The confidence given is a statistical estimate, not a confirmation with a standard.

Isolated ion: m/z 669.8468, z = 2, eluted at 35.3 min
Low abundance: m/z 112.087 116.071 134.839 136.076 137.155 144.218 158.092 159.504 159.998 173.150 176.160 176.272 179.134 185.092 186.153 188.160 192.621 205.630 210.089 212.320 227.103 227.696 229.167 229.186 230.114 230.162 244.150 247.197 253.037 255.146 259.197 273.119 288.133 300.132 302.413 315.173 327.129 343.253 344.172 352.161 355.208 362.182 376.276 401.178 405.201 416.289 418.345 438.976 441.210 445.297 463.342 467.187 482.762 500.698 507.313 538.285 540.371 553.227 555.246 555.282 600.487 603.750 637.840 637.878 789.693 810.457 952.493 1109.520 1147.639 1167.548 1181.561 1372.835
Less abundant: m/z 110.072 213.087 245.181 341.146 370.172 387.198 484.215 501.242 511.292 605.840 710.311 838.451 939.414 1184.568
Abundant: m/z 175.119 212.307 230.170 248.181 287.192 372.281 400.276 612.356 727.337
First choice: (tmt)-GIPDPENPDR - almost certain, 99%
Mods: a TMT 6/10/11-plex tag on the N-terminus | Calculated mass: 1337.6778 Da | Mass error: +0.9 ppm | Bonds covered: 6 of 9 | From protein: Branched-chain-amino-acid aminotransferase (ilvE, Q31PG0) | Residues: 41-50 | Protein's organism: Synechococcus elongatus | Precursor neutral mass: 1337.679 Da | Order taken from the database: P3-D4, P5-E6, P8-D9
Ion assignments: 112.087 -> R-17 immonium, 158.092 -> y1-17, 175.119 -> y1, 185.092 -> int PD-28, 213.087 -> int PD, 227.103 -> int PE, 230.170 -> intact tag, 259.197 -> a1, 273.119 -> y2-17, 287.192 -> b1, 327.129 -> int NPD, 341.146 -> int PEN, 370.172 -> y3-17, 372.281 -> a2, 387.198 -> y3, 400.276 -> b2, 484.215 -> y4-17, 501.242 -> y4, 553.227 -> int PDPEN, 612.356 -> b4, 710.311 -> y6-17, 727.337 -> y6, 810.457 -> a6, 838.451 -> b6, 939.414 -> y8, 952.493 -> b7

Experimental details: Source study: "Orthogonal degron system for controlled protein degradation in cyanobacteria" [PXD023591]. The sample under study is from Synechococcus elongatus PCC 7942 = FACHB-805. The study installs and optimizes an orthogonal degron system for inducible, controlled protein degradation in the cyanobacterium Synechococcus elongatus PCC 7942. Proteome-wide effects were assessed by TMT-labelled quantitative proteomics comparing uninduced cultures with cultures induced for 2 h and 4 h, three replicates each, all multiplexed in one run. Conditions of this sample: strain: PCC 7942; method: TMT labelling, nanoLC-MS/MS Q Exactive HF-X, HCD DDA; mixed conditions: uninduced, 2 h induced, 4 h induced degron system (3 replicates each). Digested with trypsin.